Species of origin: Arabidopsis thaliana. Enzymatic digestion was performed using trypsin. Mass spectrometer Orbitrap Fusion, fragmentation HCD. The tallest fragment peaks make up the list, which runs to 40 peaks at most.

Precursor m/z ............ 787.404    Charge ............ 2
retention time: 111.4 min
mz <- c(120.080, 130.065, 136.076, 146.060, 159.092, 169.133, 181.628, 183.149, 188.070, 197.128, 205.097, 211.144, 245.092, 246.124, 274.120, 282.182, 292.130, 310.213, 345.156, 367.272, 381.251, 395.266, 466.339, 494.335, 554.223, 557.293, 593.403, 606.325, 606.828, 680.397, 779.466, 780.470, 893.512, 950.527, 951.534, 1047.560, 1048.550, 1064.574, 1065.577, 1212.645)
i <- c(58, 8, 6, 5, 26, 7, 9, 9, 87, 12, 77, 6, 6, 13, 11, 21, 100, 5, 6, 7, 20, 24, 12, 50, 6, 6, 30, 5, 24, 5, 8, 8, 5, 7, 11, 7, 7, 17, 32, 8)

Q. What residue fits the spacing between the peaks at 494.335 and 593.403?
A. The step is 99.068; valine (V) has residue mass 99.068 and matches it.

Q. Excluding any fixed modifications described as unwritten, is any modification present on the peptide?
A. No, none to report.

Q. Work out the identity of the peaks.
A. y1 = 205.097, y2 = 292.130, b2 = 197.128, b3 = 310.213, b4 = 381.251, b5 = 494.335, b6 = 593.403, b8 = 779.466, b9 = 893.512, b10 = 950.527, b11 = 1064.574, y2-H2O = 274.120, y3-H2O = 345.156, a2 = 169.133, a5 = 466.339, internal PI-CO = 183.149, internal PI = 211.144, internal PIA = 282.182, internal PIAL = 395.266, imm(F) = 120.080, imm(W) = 159.092

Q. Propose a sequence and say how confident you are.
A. VPIALVGENGNFASW (99%)

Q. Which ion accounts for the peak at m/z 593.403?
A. m/z 593.403 is due to b6, that is, the first 6 residues (VPIALV), charge 1+.

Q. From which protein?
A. ATP synthase subunit O, mitochondrial (At5g13450, Q96251), residues 49 to 63; it is shared, with other genes numbering 1.